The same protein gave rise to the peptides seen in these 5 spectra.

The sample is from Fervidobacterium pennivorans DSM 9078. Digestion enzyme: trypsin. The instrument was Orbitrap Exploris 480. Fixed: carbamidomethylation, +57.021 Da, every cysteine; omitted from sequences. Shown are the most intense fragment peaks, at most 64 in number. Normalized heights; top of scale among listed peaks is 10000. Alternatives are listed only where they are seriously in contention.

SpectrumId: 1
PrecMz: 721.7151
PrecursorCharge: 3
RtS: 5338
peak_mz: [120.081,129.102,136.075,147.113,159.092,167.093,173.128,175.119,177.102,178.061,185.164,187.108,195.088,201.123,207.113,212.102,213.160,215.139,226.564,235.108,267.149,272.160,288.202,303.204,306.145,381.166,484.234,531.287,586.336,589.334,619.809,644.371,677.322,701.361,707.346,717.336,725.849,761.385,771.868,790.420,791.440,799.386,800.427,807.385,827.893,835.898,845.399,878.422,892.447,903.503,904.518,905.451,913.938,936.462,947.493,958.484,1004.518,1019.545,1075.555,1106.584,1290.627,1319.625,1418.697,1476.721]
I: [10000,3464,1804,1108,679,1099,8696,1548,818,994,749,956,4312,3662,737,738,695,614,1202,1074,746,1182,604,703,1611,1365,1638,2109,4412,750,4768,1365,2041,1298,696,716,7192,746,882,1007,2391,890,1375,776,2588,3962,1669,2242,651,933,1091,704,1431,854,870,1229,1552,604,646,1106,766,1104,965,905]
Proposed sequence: DGSEKTQVLVSDIFIGGELR (secure)
Peak annotations:
m/z 120.081: imm F
m/z 791.440: y7
m/z 531.287: y5
m/z 845.399: b8
m/z 175.119: y1
m/z 644.371: y6
m/z 958.484: b9
m/z 1106.584: y10
m/z 904.518: y8
m/z 288.202: y2
m/z 1019.545: y9
Probably co-isolated: SIAYAIKVDEAGFVDPWGVK, charge 3, m/z 722.38; its peaks: y1 147.113, b2 201.123, b3 272.160, y3 303.204, y5 586.336, y6 701.361, y7 800.427, y8 947.493, y9 1004.518, y10 1075.555, y12 1319.625, y13 1418.697

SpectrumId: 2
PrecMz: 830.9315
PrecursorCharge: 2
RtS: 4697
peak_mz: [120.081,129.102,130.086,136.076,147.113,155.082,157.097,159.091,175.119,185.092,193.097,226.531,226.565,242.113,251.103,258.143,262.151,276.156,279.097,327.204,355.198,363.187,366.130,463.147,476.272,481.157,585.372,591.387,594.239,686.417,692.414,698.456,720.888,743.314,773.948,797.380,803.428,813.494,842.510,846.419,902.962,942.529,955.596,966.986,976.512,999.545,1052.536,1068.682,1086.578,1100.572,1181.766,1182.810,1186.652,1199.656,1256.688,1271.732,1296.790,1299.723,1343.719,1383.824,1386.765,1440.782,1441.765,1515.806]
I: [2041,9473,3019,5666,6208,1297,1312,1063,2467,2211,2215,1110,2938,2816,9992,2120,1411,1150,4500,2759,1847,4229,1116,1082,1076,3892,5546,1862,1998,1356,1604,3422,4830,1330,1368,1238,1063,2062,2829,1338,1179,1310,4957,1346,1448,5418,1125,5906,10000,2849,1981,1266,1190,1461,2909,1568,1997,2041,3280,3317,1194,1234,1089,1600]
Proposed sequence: GYPSGLSGEDIPLISR (secure)
Peak annotations:
m/z 1086.578: y10
m/z 136.076: imm Y
m/z 585.372: y5
m/z 999.545: y9
m/z 720.888: y14^2+
m/z 698.456: y6
m/z 1343.719: y13
m/z 1256.688: y12
m/z 242.113: internal-PSG
m/z 175.119: y1
m/z 193.097: a2
m/z 258.143: internal-SGL
m/z 355.198: internal-PSGL
m/z 1199.656: y11
m/z 262.151: y2
m/z 942.529: y8
m/z 1440.782: y14

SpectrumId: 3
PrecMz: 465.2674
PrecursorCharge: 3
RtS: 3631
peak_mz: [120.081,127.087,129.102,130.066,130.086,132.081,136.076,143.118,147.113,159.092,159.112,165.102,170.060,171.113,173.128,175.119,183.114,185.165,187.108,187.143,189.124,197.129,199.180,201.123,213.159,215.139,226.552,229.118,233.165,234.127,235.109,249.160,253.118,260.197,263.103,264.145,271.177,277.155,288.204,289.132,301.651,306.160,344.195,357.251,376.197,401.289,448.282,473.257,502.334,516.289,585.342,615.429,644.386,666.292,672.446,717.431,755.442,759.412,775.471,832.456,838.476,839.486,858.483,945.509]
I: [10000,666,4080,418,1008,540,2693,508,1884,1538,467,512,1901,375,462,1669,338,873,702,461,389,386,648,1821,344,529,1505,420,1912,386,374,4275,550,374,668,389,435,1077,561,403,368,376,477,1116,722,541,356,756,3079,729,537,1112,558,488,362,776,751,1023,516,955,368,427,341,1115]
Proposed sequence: FQKDM[Oxidation]ILTIIR (secure)
Peak annotations:
m/z 120.081: imm F
m/z 502.334: y4
m/z 175.119: y1
m/z 615.429: y5
m/z 288.204: y2
m/z 401.289: y3
m/z 666.292: b5
m/z 271.177: y2-NH3

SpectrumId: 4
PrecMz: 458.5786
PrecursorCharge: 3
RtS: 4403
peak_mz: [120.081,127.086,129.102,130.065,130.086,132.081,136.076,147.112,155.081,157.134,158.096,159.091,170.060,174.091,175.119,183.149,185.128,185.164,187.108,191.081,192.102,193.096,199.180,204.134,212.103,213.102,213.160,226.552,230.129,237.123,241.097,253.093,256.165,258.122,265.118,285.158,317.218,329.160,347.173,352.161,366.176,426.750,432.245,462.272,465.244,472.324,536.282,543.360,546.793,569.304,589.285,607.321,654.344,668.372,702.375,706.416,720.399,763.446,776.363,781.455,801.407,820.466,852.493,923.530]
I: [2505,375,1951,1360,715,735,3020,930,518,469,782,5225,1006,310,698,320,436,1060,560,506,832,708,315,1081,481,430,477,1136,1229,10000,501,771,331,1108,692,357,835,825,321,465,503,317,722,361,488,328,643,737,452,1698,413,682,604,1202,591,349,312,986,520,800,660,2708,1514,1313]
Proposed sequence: TYWAALVHDIGK (secure)
Peak annotations:
m/z 237.123: a2
m/z 159.091: imm W
m/z 136.076: imm Y
m/z 129.102: y1-H2O
m/z 569.304: y5
m/z 852.493: y8
m/z 923.530: y9
m/z 230.129: internal-WA-CO
m/z 668.372: y6
m/z 258.122: internal-WA
m/z 204.134: y2
m/z 185.164: internal-LV-CO
m/z 763.446: y7-H2O
m/z 147.112: y1
m/z 317.218: y3
m/z 329.160: internal-WAA
m/z 781.455: y7
m/z 253.093: internal-HD
m/z 432.245: y4
m/z 130.086: y1-NH3
m/z 265.118: b2
m/z 187.108: y2-NH3
m/z 366.176: internal-HDI
m/z 465.244: internal-LVHD
m/z 213.160: internal-LV
m/z 157.134: internal-AL-CO
m/z 352.161: internal-VHD
m/z 546.793: y10-NH3^2+
m/z 185.128: internal-AL
m/z 462.272: y9^2+
m/z 285.158: y5^2+
m/z 256.165: internal-AAL
m/z 426.750: y8^2+

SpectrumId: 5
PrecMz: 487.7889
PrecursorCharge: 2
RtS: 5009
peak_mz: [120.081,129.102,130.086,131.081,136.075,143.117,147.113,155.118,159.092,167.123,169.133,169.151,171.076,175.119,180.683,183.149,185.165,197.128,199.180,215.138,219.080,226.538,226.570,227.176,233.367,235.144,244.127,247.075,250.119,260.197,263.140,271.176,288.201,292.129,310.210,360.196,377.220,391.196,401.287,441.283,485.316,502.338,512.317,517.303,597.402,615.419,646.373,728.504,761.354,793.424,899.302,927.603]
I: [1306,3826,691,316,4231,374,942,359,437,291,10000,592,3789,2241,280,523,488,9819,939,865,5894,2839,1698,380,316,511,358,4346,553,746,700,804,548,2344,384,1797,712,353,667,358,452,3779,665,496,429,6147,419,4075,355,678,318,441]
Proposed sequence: DMILTIIR (secure)
Peak annotations:
m/z 615.419: y5
m/z 219.080: a2
m/z 247.075: b2
m/z 728.504: y6
m/z 502.338: y4
m/z 175.119: y1
m/z 271.176: y2-NH3
m/z 401.287: y3
m/z 288.201: y2
m/z 597.402: y5-H2O

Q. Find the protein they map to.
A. Domain HDIG-containing protein (Ferpe_1607, H9UDS3).

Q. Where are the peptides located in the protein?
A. DGSEKTQVLVSDIFIGGELR (135-154), FQKDMILTIIR (196-206), DMILTIIR (199-206), TYWAALVHDIGK (243-254), GYPSGLSGEDIPLISR (311-326).

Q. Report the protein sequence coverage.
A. 59 of 382 residues, which is 15%.